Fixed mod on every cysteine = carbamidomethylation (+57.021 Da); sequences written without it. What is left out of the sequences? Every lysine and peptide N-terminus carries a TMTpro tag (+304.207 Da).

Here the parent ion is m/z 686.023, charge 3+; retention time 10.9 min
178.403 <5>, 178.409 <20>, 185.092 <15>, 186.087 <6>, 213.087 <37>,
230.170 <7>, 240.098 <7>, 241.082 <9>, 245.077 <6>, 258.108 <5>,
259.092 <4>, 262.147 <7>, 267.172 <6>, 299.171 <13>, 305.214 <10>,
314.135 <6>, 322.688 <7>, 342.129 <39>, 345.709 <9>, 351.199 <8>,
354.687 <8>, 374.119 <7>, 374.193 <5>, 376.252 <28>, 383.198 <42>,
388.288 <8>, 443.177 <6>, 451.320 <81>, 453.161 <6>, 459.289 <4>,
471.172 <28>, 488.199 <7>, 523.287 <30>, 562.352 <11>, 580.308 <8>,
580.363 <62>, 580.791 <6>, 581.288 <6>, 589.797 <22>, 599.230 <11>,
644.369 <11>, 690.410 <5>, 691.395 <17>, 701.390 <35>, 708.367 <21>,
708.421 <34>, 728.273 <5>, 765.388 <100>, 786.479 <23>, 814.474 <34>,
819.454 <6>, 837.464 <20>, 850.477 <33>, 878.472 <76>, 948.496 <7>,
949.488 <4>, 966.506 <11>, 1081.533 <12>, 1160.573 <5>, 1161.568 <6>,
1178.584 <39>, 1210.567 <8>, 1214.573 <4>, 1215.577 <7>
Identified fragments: internal-PD-CO (185.092), internal-GQ (186.087), internal-PD (213.087), internal-EQ-H2O (240.098), internal-EE-H2O (241.082), internal-DE (245.077), internal-EQ (258.108), internal-EE (259.092), internal-QGL (299.171), cleaved tag (305.214), internal-PDE (342.129), y3-H2O++ (345.709), internal-DEE (374.119), b1 (376.252), y1 (451.320), b2-CH4SO (459.289), internal-PDEE (471.172), b2 (523.287), y2-H2O (562.352), b3 (580.308), y2 (580.363), y7-H2O++ (580.791), y7-NH3++ (581.288), y7++ (589.797), internal-PDEEQ (599.230), b4-CH4SO (644.369), y3-H2O (690.410), y3-NH3 (691.395), b5-CH4SO (701.390), b4 (708.367), y3 (708.421), internal-PDEEQE (728.273), b5 (765.388), b6-CH4SO (814.474), y4-H2O (819.454), y4 (837.464), a6 (850.477), b6 (878.472), y5-H2O (948.496), y5-NH3 (949.488), y5 (966.506), y6 (1081.533), y7-H2O (1160.573), y7-NH3 (1161.568), y7 (1178.584)
Candidate: AM[Oxidation]GQGLPDEEQEK (very high)
Formula: C74[13C]14H144N18[15N]4O31S; Intensity explained: 83%; Bonds covered: 12 of 12; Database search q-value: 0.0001; Source protein: Ribosomal biogenesis protein LAS1L (LAS1L, Q9Y4W2); Residues: 487-499; Species: Homo sapiens; Observed mass: 2055.047 Da; Order taken from the database: none

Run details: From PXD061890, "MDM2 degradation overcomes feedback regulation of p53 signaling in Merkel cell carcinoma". The analysed material came from Homo sapiens. Proteins were cut into peptides with trypsin. Instrument: Orbitrap Fusion Lumos (fragmentation by HCD).